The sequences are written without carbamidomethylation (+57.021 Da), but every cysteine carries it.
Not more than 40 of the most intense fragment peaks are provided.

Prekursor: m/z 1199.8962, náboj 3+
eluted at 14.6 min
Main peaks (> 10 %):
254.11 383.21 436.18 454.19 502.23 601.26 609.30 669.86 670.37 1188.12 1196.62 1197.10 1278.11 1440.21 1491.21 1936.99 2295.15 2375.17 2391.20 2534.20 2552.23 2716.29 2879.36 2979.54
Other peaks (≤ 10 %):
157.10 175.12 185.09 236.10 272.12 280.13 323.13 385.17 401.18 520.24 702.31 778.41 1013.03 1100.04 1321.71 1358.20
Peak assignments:
157.10: int. SP-CO
175.12: y1
185.09: int. SP
254.11: int. SPS-H2O
272.12: int. SPS
280.13: b3-H2O
383.21: y3
385.17: b4
454.19: b5-H2O
502.23: int. VWSE
601.26: b6-H2O
609.30: y5
669.86: y11 2+
670.37: y11 2+ M+1
702.31: b7-H2O
1321.71: y11-NH3
1936.99: y16
2295.15: y20
2375.17: y21-NH3
2534.20: y22-H2O
2552.23: y22
Ranked matches:
  [Acetyl]-ASPSSFTYYCPPSSSPVWSEPLYSLRPEHAR, probability 0.90
Modifications: acetylation on the N-terminus
Mass error: -0.1 ppm
Share of listed intensity explained: 46%
Cleavages seen: 8 of 30
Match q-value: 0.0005

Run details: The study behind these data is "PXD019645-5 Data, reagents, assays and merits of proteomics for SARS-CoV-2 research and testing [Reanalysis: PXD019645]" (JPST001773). Cell lysate digested and fractionated offline (about 48 fractions); fractions analysed by LC-MS/MS on an Orbitrap Fusion Lumos, processed with MaxQuant. Protein cleavage by trypsin. The instrument was Orbitrap Fusion Lumos.